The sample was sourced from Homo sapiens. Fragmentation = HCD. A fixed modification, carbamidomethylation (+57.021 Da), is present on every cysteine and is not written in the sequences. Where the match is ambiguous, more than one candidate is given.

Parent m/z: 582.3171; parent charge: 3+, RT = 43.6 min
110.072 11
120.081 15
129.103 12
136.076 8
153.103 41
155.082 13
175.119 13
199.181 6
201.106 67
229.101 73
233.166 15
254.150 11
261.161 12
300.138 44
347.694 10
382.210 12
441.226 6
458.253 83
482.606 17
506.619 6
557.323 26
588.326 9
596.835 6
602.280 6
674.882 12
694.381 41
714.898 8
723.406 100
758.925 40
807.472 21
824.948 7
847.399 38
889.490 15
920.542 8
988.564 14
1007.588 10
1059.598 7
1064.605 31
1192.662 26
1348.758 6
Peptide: PMAPGVQGSLLHVPWR
Confidence: 0.99
Modifications: none; Formula: C80H125N23O19S; Monoisotopic mass: 1743.9243 Da; Precursor mass error: +3.0 ppm; Explained intensity: 78%; Bond coverage: 12 of 15; Protein match: Chromosome transmission fidelity protein 18 homolog (CHTF18, Q8WVB6); Taxon: Homo sapiens; Order not fixed by the main ion series: P1-M2, G5-V6, P14-W15
Peak annotations: 175.119 -> y1; 458.253 -> y3; 557.323 -> y4; 694.381 -> y5; 347.694 -> y5++; 807.472 -> y6; 920.542 -> y7; 1007.588 -> y8; 1064.605 -> y9; 1192.662 -> y10; 596.835 -> y10++; 1348.758 -> y12; 674.882 -> y12++; 723.406 -> y13++; 482.606 -> y13+++; 758.925 -> y14++; 229.101 -> b2; 300.138 -> b3; 441.226 -> y3-NH3; 588.326 -> y10-NH3++; 714.898 -> y13-NH3++; 201.106 -> a2; 155.082 -> internal PG; 254.150 -> internal PGV; 382.210 -> internal PGVQ; 110.072 -> H immonium